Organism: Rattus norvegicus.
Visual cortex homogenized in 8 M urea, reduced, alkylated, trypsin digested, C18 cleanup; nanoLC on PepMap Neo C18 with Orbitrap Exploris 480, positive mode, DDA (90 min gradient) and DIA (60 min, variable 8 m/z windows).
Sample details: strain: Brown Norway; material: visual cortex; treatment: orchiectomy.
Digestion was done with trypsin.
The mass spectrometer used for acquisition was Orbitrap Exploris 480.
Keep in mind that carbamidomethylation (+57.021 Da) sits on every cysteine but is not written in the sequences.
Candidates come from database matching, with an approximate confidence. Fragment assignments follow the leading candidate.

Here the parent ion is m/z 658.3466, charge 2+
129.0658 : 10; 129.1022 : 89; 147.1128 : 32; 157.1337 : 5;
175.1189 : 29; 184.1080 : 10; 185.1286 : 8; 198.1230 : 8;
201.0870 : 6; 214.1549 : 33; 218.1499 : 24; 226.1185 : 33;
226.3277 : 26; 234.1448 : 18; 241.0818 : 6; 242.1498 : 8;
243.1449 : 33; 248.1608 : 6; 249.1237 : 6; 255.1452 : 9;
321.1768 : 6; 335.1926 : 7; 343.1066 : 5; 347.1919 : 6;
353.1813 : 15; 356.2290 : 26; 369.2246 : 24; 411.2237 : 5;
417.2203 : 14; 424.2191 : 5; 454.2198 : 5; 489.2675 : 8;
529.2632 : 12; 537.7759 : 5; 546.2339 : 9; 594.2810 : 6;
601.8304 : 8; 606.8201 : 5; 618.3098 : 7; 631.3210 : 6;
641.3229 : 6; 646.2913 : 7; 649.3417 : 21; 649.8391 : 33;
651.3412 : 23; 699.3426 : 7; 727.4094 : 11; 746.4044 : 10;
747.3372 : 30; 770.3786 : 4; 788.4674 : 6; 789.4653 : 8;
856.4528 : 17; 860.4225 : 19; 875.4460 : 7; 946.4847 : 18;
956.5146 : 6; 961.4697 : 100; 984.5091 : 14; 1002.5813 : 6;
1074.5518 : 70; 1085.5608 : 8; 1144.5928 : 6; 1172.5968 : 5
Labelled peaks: 129.1022: y1-H2O | 1074.5518: y10 | 214.1549: a2 | 649.8391: parent-NH3(2+) | 147.1128: y1 | 218.1499: y2 | 649.3417: parent-H2O(2+) | 946.4847: y9 | 353.1813: b3-NH3 | 529.2632: y10-NH3(2+) | 746.4044: y7 | 242.1498: b2 | 489.2675: y5 | 875.4460: y8 | 618.3098: y6 | 347.1919: y3 | 424.2191: b4-NH3 | 537.7759: y10(2+)
Shortlist:
1) QIQAEKEAAEAK, 0.99
Monoisotopic mass: 1314.6779 Da | Error: +0.5 ppm | From protein: MAP7 domain-containing protein 2 (Map7d2, D4A4L4) | Location: 534-545 | Taxon: Rattus norvegicus